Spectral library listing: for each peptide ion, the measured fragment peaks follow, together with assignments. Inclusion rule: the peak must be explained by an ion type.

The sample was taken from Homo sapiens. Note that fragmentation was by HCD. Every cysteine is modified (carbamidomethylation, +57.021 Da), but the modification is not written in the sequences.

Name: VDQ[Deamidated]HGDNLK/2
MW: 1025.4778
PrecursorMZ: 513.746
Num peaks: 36
110.072 51 immonium H
129.102 77 y1-18
130.086 57 y1-17
147.113 87 y1
187.108 26 a2
215.103 49 b2
217.082 7 int(DQ[Deamidated]-28)
245.076 8 int(DQ[Deamidated])
260.197 17 y2
267.109 21 int(Q[Deamidated]H)
287.099 10 int(GDN)
310.114 7 int(HGD)
342.177 81 y6^2+
374.240 27 y3
382.136 10 int(DQ[Deamidated]H)
397.693 82 y7-18^2+
406.698 53 y7^2+
424.158 7 int(HGDN)
453.209 20 a4
455.206 9 y8-18^2+
455.699 6 y8-17^2+
464.212 100 y8^2+
481.204 17 b4
489.267 9 y4
504.742 17 parent-18^2+
538.222 6 b5
546.288 100 y5
653.253 19 b6
683.347 59 y6
739.299 6 a7
767.296 56 b7
794.380 11 y7-18
812.390 26 y7
852.387 11 a8
880.380 26 b8
927.417 42 y8
Certainty: 0.99

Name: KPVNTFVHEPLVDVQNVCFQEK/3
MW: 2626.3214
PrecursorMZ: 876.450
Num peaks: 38
110.071 65 immonium H
120.081 40 immonium F
129.102 100 y1-18
130.085 12 y1-17
133.043 20 immonium C(cam)
147.112 16 y1
183.149 26 int(PL-28)
211.143 25 int(PL)
226.154 13 b2
243.108 13 int(QN)
258.144 11 y2-18
267.108 9 int(HE)
276.155 10 y2
310.212 5 int(PLV)
386.203 10 y3-18
387.186 9 y3-17
425.238 21 int(PLVD)
462.258 29 b8^2+
526.779 40 b9^2+
551.279 14 y4
575.306 30 b10^2+
631.847 31 b11^2+
681.378 14 b12^2+
687.374 11 b6
711.308 35 y5
729.881 5 b13-18^2+
738.891 33 b13^2+
786.450 26 b7
788.400 19 y13^2+
810.384 17 y6
923.509 16 b8
924.426 38 y7
1035.461 15 y8-17
1052.538 50 b9
1151.544 18 y9
1266.578 34 y10
1365.642 18 y11
1575.785 28 y13
Certainty: 0.99

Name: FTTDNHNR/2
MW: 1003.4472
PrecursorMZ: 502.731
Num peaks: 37
110.072 5 immonium H
120.081 77 immonium F
175.120 19 y1
185.092 5 int(TT-18)
203.103 3 int(TT)
217.083 3 int(TD)
221.129 54 a2
231.113 19 b2-18
249.124 16 b2
252.110 8 int(NH)
262.122 6 y4-17^2+
270.636 15 y4^2+
272.136 10 y2-17
289.162 27 y2
319.636 4 y5-17^2+
328.150 11 y5^2+
332.161 5 b3-18
369.668 29 y6-18^2+
378.673 29 y6^2+
409.195 4 y3-17
420.192 6 y7-18^2+
420.687 7 y7-17^2+
426.222 27 y3
429.198 22 y7^2+
468.185 3 int(TDNH)
493.726 5 parent-18^2+
494.222 6 parent-17^2+
523.238 17 y4-17
540.265 94 y4
638.266 10 y5-17
655.292 49 y5
738.329 9 y6-18
739.315 14 y6-17
756.339 100 y6
839.378 4 y7-18
840.366 5 y7-17
857.388 26 y7
Certainty: 0.99

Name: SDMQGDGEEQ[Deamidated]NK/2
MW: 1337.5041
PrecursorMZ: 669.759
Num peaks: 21
101.071 18 immonium Q
104.053 75 immonium M
129.102 30 y1-18
130.086 11 y1-17
147.113 23 y1
175.071 14 a2
203.066 27 b2
261.155 16 y2
334.106 18 b3
372.187 5 y3-18
390.198 6 y3
494.204 7 y9-18^2+
519.239 6 y4
705.304 29 y6
820.331 12 y7
859.343 4 y8-18
877.353 100 y8
987.399 15 y9-18
988.387 34 y9-17
1005.407 20 y9
1136.452 6 y10
Certainty: 0.90
Not ruled out: SDMQGDGEEQN[Deamidated]K (0.05)